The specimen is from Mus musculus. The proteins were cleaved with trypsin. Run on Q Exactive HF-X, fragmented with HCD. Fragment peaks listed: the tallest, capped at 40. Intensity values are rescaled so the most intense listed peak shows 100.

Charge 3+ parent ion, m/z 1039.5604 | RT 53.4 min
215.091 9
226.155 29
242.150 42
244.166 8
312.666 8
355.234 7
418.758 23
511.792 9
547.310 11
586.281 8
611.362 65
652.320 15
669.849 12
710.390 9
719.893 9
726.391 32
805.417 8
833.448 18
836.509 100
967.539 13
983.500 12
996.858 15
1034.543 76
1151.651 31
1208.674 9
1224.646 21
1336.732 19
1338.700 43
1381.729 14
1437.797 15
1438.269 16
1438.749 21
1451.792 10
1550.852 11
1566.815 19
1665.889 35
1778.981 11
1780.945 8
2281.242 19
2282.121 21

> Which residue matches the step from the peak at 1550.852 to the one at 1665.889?
They sit 115.037 apart, and that matches aspartate (D) (residue mass 115.027).

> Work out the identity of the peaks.
y2 +PK = 244.166, y5 +PNR = 611.362, y7 +PK = 836.509, y7^2 = 418.758, y9^2 +GE = 511.792, y10^2 +A = 547.310, y11 +M = 1224.646, y12 +N = 1338.700, y12^2 = 669.849, y13 +I = 1451.792, y13^2 = 726.391, y14 +D = 1566.815, y16 +TL = 1780.945, y18^2 +GQ = 983.500, y26^2 = 1381.729, y27^2 +L = 1438.269, b3 +AAV = 242.150, b4 +L = 355.234, b10 = 967.539, b12 +LA = 1151.651, b13 +G = 1208.674, b14 +Q = 1336.732, b15 +T = 1437.797, b16 +L = 1550.852, b17 +D = 1665.889, b17^2 = 833.448, b18 +I = 1778.981, y2-H2O = 226.155, b15-H2O^2 = 710.390

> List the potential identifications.
AAVLGENGRVLAGQTLDINMAGEPKPNRPK
Reliability: firm, 99%

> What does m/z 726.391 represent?
That's y13^2 at m/z 726.391, in other words the last 13 residues (INMAGEPKPNRPK), charge 2+.